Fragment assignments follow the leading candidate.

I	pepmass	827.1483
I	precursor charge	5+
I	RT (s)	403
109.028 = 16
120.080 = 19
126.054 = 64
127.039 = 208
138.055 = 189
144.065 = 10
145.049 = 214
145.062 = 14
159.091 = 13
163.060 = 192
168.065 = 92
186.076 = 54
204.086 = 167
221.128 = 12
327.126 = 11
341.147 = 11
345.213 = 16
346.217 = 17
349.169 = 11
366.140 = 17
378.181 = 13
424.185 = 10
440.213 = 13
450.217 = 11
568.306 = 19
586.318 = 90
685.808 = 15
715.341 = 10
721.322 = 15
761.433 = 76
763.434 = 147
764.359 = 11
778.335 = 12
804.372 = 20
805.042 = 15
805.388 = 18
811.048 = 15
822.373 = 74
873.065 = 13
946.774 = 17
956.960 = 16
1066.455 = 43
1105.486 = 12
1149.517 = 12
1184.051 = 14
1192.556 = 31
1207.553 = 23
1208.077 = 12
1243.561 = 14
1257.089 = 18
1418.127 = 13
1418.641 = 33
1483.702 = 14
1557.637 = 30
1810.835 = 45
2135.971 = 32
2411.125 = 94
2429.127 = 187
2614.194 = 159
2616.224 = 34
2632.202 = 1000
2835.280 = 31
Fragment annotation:
- 804.372: y14^2
- 721.322: b6
- 822.373: b7
- 1105.486: b10
- 685.808: b12^2
- 1483.702: b13
- 378.181: b3-18
- 221.128: a2
- 138.055: oxonium HexNAc fragment
- 144.065: oxonium HexNAc fragment
- 168.065: oxonium HexNAc-2H2O
- 186.076: oxonium HexNAc-H2O
- 204.086: oxonium HexNAc
- 366.140: oxonium HexHexNAc
- 1418.127: Y2^2
- 2429.127: Y0
- 2632.202: Y1
- 2835.280: Y2
- 120.080: imm. F
Best hit: FTFTSHTPGEHQIC[Carbamidomethyl]LHSN[Glycan:HexNAc2Hex8]STK - strong, 90%
Mods: carbamidomethylation on C14 and an N-glycan of composition HexNAc2Hex8 on N18 | Cleavages seen: 5 of 20 | Neutral mass: 4130.705 Da | Residues whose order the peaks leave open: F1-H6, P8-E10, H11-Q12, C14-K21

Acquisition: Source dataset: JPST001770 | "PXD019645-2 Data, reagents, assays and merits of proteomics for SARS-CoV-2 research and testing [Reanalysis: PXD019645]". Protease for the digest: trypsin. Recorded on Orbitrap Fusion Lumos.